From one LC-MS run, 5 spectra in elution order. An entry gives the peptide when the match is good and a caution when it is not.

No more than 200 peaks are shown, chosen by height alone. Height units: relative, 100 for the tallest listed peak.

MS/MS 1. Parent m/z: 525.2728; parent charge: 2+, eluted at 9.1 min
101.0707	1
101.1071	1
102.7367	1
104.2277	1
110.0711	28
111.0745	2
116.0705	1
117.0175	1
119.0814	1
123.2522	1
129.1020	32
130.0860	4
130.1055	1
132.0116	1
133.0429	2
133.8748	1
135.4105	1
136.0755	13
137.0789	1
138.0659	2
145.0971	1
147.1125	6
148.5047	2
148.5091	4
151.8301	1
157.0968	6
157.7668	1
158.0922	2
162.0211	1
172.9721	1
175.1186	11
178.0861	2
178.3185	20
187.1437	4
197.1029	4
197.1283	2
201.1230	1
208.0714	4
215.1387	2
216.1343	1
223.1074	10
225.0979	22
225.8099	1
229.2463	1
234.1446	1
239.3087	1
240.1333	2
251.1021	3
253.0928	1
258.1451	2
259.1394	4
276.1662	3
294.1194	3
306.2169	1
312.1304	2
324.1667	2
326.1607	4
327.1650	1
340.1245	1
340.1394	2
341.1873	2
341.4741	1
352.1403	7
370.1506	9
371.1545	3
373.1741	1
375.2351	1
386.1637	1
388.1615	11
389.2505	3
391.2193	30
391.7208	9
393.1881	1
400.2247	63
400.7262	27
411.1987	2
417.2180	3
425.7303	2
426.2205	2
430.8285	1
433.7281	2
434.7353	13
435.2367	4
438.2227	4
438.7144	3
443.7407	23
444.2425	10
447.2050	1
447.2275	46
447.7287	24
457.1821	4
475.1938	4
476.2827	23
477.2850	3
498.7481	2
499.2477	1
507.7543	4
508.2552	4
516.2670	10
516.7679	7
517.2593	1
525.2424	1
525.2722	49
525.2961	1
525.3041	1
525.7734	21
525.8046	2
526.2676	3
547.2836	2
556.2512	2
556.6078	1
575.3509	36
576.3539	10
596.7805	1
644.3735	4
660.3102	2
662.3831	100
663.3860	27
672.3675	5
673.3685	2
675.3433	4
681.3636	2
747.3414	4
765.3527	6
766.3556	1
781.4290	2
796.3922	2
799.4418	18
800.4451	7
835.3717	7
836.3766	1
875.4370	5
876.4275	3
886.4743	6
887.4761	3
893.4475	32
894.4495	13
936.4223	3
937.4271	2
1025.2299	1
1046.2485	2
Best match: YSHSVSLTR
Probability: 99%
Modifications: none; Monoisotopic mass: 1048.5302 Da; Explained intensity: 66%; Bonds covered: 8 of 8; Precursor neutral mass: 1048.531 Da
Peak assignments:
175.12	y1
276.17	y2
389.25	y3
476.28	y4
575.35	y5
662.38	y6
799.44	y7
400.22	y7++
886.47	y8
443.74	y8++
251.10	b2
388.16	b3
475.19	b4
158.09	y1-NH3
259.14	y2-NH3
644.37	y6-H2O
781.43	y7-H2O
391.22	y7-H2O++
434.74	y8-H2O++
370.15	b3-H2O
457.18	b4-H2O
556.25	b5-H2O
223.11	a2
516.27	prec-H2O++
525.27	prec++
187.14	LT-CO internal
197.10	SH-CO internal
197.13	LT-H2O internal
201.12	SL internal
215.14	LT internal
225.10	SH internal
294.12	SHS-H2O internal
312.13	SHS internal
324.17	HSV internal
411.20	SHSV internal
110.07	imm(H)
136.08	imm(Y)
111.07	imm(H) isotope
137.08	imm(Y) isotope
371.15	b3-H2O isotope
391.72	y7-H2O++ isotope
400.73	y7++ isotope
435.24	y8-H2O++ isotope
444.24	y8++ isotope
477.29	y4 isotope
516.77	prec-H2O++ isotope
525.77	prec++ isotope
576.35	y5 isotope
663.39	y6 isotope
800.45	y7 isotope
887.48	y8 isotope

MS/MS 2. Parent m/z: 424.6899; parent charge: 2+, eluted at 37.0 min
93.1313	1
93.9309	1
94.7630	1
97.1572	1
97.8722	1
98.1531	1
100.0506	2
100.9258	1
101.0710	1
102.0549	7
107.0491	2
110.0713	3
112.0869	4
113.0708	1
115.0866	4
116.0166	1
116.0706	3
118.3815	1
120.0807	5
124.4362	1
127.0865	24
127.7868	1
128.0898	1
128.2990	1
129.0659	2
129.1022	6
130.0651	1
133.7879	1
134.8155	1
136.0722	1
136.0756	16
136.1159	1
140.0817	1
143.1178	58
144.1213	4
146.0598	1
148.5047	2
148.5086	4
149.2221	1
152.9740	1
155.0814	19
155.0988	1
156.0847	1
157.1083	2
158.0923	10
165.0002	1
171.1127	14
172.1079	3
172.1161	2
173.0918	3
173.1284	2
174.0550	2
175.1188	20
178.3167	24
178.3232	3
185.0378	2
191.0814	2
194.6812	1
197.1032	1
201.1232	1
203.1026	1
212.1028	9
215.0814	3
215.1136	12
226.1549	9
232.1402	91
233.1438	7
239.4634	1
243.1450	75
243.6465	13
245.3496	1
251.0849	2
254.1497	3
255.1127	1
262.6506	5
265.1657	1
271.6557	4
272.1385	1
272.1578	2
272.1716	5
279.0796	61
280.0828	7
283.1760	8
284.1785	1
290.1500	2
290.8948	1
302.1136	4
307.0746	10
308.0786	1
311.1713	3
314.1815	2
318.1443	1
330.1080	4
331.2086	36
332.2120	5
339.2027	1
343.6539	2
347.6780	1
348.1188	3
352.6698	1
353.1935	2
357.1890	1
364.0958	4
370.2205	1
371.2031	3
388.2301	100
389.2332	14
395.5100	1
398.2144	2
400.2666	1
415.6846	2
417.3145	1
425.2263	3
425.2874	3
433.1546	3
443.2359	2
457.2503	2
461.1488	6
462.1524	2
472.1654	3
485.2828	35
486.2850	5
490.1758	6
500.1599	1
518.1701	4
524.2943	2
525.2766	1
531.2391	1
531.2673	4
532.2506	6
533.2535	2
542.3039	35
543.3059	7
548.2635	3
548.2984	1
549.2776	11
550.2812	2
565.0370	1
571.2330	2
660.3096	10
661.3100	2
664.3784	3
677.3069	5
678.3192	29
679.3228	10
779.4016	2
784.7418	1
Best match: C[+39.9949]YGPGVGR
Probability: 75%
Runners-up: another sequence or form, probability 25%
Precursor neutral mass: 847.365 Da
Peak assignments:
175.12	y1
232.14	y2
331.21	y3
388.23	y4
485.28	y5
243.15	y5++
542.30	y6
271.66	y6++
307.07	b2
364.10	b3
461.15	b4
518.17	b5
157.11	y1-H2O
158.09	y1-NH3
215.11	y2-NH3
314.18	y3-NH3
370.22	y4-H2O
371.20	y4-NH3
525.28	y6-NH3
500.16	b5-H2O
116.02	a1
279.08	a2
433.15	a4
490.18	a5
415.68	prec-H2O++
127.09	GP-CO internal
155.08	GP internal
212.10	GPG internal
254.15	PGV internal
311.17	GPGV internal
318.14	YGP internal
112.09	imm(R-NH3)
136.08	imm(Y)
128.09	GP-CO internal isotope
156.08	GP internal isotope
233.14	y2 isotope
243.65	y5++ isotope
272.16	y6++ isotope
280.08	a2 isotope
308.08	b2 isotope
332.21	y3 isotope
389.23	y4 isotope
462.15	b4 isotope
486.29	y5 isotope
543.31	y6 isotope

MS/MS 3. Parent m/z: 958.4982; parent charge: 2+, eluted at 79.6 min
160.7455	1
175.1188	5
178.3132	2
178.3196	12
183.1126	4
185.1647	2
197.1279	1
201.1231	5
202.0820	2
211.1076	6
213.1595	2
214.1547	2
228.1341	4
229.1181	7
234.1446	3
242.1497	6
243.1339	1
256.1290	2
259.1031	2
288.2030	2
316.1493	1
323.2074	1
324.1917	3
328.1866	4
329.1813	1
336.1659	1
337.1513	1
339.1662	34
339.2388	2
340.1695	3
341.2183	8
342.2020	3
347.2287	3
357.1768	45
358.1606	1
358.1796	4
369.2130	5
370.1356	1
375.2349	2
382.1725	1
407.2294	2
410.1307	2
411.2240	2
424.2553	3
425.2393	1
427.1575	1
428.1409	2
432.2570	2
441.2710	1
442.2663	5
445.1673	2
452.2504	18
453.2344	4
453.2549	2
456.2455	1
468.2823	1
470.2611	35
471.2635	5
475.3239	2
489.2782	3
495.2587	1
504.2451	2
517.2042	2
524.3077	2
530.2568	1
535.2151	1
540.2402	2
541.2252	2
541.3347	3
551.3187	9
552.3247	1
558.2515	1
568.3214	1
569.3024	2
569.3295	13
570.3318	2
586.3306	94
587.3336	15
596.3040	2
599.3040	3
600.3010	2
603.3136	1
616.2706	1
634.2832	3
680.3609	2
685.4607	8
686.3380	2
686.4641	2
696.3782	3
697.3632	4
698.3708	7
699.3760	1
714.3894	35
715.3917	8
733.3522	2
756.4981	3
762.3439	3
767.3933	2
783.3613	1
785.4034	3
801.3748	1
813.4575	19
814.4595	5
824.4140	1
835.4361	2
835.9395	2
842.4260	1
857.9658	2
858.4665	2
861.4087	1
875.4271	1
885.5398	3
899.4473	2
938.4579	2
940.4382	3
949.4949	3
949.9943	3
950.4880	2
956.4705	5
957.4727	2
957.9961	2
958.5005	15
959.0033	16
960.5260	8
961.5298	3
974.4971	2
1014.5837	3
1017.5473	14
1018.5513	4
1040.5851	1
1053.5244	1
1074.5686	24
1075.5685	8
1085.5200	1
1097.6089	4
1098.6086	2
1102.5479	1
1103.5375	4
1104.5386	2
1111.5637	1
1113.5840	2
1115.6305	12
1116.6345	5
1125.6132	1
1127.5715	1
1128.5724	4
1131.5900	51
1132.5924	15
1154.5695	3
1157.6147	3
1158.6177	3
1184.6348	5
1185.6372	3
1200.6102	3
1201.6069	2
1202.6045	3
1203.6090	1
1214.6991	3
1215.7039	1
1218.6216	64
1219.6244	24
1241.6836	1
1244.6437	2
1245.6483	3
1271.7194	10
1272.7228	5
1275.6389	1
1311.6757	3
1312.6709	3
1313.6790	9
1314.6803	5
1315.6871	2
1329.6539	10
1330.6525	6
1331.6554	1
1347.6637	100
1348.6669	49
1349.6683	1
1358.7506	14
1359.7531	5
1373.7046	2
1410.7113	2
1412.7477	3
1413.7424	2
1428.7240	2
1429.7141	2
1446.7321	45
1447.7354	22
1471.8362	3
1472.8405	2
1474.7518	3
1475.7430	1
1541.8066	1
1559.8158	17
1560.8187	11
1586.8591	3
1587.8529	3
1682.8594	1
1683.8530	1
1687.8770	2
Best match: SNGADLSGVTEEAPLKLSK
Probability: 90%
Modifications: none; Monoisotopic mass: 1914.9898 Da; Explained intensity: 12%; Bonds covered: 15 of 18; Precursor neutral mass: 1914.982 Da
Peak assignments:
234.14	y2
347.23	y3
475.32	y4
685.46	y6
756.50	y7
885.54	y8
1014.58	y9
1115.63	y10
1214.70	y11
1271.72	y12
1358.75	y13
1471.84	y14
1586.86	y15
857.97	y17++
202.08	b2
259.10	b3
445.17	b5
558.25	b6
801.37	b9
1682.86	b17
427.16	b5-H2O
428.14	b5-NH3
540.24	b6-H2O
541.23	b6-NH3
783.36	b9-H2O
530.26	a6
949.49	prec-H2O++
958.50	prec++
686.46	y6 isotope
858.47	y17++ isotope
949.99	prec-H2O++ isotope
950.49	prec-H2O++ 2nd isotope
959.00	prec++ isotope
1116.63	y10 isotope
1215.70	y11 isotope
1272.72	y12 isotope
1359.75	y13 isotope
1472.84	y14 isotope
1587.85	y15 isotope
1683.85	b17 isotope

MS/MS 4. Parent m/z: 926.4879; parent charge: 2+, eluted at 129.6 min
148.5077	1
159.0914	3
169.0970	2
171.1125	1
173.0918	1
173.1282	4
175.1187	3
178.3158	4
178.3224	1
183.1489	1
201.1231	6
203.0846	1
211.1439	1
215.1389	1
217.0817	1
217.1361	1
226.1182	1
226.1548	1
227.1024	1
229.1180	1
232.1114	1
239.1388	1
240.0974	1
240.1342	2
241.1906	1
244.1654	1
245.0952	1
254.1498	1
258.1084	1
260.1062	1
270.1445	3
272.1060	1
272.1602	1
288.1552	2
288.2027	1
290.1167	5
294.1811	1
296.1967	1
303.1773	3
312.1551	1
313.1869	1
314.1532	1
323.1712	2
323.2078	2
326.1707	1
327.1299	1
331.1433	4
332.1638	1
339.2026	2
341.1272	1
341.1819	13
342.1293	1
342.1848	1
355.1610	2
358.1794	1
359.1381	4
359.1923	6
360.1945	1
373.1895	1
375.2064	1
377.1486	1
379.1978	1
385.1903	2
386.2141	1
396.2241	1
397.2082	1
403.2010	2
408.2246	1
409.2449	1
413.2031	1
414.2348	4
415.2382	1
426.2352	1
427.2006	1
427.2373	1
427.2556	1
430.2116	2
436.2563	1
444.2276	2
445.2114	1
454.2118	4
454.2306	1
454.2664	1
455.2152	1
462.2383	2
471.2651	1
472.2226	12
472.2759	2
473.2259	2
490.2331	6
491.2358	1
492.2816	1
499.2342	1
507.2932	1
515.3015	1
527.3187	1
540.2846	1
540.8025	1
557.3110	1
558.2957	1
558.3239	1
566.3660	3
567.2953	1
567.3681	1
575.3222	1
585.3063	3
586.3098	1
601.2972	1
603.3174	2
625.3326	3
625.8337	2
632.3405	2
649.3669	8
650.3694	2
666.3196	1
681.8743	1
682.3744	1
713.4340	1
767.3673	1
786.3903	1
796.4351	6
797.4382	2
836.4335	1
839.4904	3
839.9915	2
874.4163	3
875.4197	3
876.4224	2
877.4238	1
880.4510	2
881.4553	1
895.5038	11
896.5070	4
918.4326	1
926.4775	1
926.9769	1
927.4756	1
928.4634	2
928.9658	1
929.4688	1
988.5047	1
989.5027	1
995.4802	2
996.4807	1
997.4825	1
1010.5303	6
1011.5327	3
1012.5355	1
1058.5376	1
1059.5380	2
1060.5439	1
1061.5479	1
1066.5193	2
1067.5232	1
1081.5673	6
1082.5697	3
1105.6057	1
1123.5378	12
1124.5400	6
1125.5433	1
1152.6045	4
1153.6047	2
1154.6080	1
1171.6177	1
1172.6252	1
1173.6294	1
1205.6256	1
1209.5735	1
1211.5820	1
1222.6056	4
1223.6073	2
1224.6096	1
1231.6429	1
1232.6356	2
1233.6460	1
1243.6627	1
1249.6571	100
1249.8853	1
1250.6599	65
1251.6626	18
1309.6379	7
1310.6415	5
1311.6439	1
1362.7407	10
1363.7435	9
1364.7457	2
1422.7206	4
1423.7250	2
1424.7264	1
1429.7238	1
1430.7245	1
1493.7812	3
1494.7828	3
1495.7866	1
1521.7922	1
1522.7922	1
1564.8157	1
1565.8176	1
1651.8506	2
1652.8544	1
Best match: GLC[+57.0215]VLSVGAN[+0.9840]LTTFDGAR
Probability: 35%
Runners-up: another sequence or form, probability 65%
Precursor neutral mass: 1850.961 Da
Peak assignments:
175.12	y1
303.18	y3
666.32	y6
767.37	y7
880.45	y8
995.48	y9
1066.52	y10
1123.54	y11
1222.61	y12
1309.64	y13
1422.72	y14
1521.79	y15
171.11	b2
331.14	b3
430.21	b4
881.46	y8 isotope
996.48	y9 isotope
997.48	y9 2nd isotope
1067.52	y10 isotope
1124.54	y11 isotope
1125.54	y11 2nd isotope
1223.61	y12 isotope
1224.61	y12 2nd isotope
1310.64	y13 isotope
1311.64	y13 2nd isotope
1423.73	y14 isotope
1424.73	y14 2nd isotope
1522.79	y15 isotope

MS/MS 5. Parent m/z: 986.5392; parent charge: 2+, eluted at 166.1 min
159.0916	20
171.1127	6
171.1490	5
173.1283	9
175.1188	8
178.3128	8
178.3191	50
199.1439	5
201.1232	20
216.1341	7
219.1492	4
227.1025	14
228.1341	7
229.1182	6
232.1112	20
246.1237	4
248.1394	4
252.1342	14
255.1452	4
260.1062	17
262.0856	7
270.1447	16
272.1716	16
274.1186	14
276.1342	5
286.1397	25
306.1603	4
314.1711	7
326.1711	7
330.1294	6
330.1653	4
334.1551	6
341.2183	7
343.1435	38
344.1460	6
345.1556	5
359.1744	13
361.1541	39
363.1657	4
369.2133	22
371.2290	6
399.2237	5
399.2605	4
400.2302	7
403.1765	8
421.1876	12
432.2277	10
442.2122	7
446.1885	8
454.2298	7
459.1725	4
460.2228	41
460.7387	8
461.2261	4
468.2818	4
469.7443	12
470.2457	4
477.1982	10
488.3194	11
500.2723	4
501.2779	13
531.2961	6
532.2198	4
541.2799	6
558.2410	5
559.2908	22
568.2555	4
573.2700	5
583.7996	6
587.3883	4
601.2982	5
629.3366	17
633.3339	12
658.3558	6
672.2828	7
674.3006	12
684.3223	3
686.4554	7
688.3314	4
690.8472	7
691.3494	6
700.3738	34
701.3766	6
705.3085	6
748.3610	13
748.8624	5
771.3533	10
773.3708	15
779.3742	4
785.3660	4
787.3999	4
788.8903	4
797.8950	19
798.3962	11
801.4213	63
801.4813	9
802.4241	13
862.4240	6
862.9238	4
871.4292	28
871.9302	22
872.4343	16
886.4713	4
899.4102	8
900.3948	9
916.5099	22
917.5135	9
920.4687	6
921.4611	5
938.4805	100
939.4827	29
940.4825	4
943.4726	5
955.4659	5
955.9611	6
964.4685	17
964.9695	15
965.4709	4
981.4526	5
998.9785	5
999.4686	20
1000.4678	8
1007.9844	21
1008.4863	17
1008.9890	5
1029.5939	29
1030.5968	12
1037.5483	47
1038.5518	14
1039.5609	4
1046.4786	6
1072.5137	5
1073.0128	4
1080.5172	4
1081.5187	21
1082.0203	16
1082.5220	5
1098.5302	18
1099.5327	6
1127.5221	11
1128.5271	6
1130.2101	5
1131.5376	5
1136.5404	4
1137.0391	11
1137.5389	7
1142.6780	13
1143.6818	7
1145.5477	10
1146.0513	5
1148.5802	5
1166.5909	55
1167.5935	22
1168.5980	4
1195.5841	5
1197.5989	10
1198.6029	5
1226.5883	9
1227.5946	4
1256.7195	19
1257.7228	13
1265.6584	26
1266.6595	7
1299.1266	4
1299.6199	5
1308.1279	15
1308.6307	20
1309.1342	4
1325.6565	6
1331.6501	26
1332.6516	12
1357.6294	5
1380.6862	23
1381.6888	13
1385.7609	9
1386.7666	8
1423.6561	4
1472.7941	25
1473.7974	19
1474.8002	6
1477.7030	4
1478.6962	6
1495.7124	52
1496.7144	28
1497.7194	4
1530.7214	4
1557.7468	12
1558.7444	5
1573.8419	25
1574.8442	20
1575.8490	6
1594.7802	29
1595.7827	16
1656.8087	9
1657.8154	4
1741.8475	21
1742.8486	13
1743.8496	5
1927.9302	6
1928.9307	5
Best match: AVN[+0.9840]ITSENLIDDVVSLIR
Probability: 90%
Modifications: deamidation on N3; Monoisotopic mass: 1971.0524 Da; Explained intensity: 14%; Bonds covered: 14 of 17; Precursor neutral mass: 1971.064 Da
Peak assignments:
175.12	y1
488.32	y4
587.39	y5
686.46	y6
801.48	y7
916.51	y8
1029.59	y9
1142.68	y10
1256.72	y11
1385.76	y12
1472.79	y13
1573.84	y14
171.11	b2
286.14	b3
399.22	b4
500.27	b5
943.47	b9
371.23	a4
917.51	y8 isotope
1030.60	y9 isotope
1143.68	y10 isotope
1257.72	y11 isotope
1386.77	y12 isotope
1473.80	y13 isotope
1474.80	y13 2nd isotope
1574.84	y14 isotope
1575.85	y14 2nd isotope

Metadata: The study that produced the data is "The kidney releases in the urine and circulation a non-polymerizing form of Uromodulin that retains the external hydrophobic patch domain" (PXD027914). Sample: Homo sapiens. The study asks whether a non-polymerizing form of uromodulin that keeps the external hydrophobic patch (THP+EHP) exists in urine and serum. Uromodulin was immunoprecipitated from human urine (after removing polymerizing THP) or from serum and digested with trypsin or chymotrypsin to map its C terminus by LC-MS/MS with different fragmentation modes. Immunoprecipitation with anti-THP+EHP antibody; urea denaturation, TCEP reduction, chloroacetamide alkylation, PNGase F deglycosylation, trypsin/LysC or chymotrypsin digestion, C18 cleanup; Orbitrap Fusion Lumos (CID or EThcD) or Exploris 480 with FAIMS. Conditions of this sample: method: Orbitrap Fusion Lumos, trypsin digest, EThcD. Proteins were proteolysed with trypsin. Fragmentation by HCD.